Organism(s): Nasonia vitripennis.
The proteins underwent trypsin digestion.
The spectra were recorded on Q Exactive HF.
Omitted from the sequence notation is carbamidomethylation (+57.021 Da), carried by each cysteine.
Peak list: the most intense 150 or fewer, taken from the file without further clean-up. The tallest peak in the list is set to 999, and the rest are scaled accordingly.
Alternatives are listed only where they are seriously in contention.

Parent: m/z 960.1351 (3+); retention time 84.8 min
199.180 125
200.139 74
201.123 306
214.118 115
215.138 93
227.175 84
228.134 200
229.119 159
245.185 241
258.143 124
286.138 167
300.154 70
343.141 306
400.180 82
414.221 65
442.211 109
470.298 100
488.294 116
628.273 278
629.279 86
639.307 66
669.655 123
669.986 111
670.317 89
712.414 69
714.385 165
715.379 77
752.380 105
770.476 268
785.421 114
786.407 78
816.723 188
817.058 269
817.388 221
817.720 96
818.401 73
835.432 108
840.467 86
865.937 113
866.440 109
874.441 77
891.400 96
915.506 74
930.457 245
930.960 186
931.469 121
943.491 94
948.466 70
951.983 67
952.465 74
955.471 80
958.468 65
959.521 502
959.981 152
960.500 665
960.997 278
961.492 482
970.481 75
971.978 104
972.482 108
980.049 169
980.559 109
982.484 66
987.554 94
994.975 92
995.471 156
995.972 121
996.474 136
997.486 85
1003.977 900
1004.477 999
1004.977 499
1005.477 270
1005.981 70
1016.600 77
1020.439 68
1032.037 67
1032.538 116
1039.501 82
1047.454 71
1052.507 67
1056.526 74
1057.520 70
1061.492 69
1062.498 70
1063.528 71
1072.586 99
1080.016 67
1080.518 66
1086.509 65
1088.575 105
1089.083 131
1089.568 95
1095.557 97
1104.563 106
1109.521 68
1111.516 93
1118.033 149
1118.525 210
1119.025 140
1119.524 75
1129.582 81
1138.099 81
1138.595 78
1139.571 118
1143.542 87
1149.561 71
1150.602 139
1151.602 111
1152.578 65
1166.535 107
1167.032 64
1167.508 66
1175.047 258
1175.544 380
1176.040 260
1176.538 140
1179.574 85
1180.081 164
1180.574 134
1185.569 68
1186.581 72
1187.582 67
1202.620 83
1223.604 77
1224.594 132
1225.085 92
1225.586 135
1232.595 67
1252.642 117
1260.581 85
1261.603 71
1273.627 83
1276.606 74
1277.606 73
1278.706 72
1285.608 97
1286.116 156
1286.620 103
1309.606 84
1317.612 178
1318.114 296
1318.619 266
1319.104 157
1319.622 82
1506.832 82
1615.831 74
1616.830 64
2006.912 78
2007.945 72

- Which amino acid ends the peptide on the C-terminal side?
  Leucine or isoleucine, symbol L/I.

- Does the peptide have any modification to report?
  Yes, modified as follows: oxidation on M16.

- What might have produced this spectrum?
  ILKDIEQFYNTHIDEM(+15.99)PMNVADLI (confidence 99%)

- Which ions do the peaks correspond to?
  199.180 a2, 227.175 b2, 245.185 y2, 286.138 int. VAD, 300.154 int. ADL, 343.141 int. PMN, 400.180 int. NVAD, 442.211 int. PMNV, 470.298 b4, 628.273 int. PMNVAD, 629.279 int. PMNVAD 13C, 712.414 b6, 840.467 b7, 865.937 b14++, 866.440 b14++ 13C, 930.457 b15++, 930.960 b15++ 13C, 931.469 b15++ 13C2, 987.554 b8, 994.975 b16-H2O++, 995.471 b16-NH3++, 995.972 b16-NH3++ 13C, 996.474 b16-NH3++ 13C2, 1003.977 b16++, 1004.477 b16++ 13C, 1004.977 b16++ 13C2, 1005.477 b16++ 13C3, 1052.507 b17++, 1109.521 b18-NH3++, 1118.033 b18++, 1150.602 b9, 1151.602 b9 13C, 1166.535 b19-NH3++, 1167.032 b19-NH3++ 13C, 1175.047 b19++, 1175.544 b19++ 13C, 1176.040 b19++ 13C2, 1176.538 b19++ 13C3, 1224.594 b20++, 1317.612 b22++, 1318.114 b22++ 13C, 1318.619 b22++ 13C2, 1615.831 b13, 1616.830 b13 13C, 2006.912 b16

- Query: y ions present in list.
  y2.